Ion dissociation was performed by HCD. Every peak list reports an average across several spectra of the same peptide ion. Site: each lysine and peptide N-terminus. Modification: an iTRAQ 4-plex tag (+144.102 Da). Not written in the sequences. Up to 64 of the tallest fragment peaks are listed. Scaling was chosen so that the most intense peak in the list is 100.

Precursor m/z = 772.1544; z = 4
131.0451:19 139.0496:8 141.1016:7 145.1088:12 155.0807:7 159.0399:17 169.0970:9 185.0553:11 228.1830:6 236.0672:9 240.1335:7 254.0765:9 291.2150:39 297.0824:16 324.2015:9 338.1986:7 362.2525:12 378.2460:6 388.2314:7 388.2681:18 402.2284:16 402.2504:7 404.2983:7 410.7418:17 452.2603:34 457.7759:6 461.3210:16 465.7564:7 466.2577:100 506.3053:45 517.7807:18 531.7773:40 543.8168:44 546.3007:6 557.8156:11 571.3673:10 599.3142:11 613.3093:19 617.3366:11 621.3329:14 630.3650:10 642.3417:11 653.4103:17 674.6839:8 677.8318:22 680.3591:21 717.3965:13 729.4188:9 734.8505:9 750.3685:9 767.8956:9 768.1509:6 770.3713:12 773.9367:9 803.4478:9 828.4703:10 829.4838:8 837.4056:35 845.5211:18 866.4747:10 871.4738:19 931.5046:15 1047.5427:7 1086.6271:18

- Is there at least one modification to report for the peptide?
  No reportable modification.

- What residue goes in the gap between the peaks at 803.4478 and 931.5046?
  That is a gap of 128.0568, so it matches glutamine (Q) (residue mass 128.0586).

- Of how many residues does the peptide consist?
  A total of 21 residues.

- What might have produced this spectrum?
  EKEQQMYENALKNPLSEDSQK
Assignment confidence: almost certain
Could also be: none

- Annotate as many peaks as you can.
  145.1088 cleaved tag
291.2150 y1+
338.1986 b3++
402.2284 b4++
402.2504 y2-NH3+
466.2577 b5++
506.3053 y3+
531.7773 b6++
571.3673 NALK internal
613.3093 b7++
621.3329 y4+
642.3417 b12+++
677.8318 b8++
680.3591 b13+++
717.3965 y10++
734.8505 b9++
750.3685 y5+
767.8956 precursor-NH3++++
768.1509 precursor-NH3++++ M+1
770.3713 b10++
773.9367 y11++
803.4478 b4+
837.4056 y6+
866.4747 y13++
931.5046 b5+
1047.5427 y8+

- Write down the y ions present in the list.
  y1, y3, y4, y5, y6, y8, y10, y11 and y13.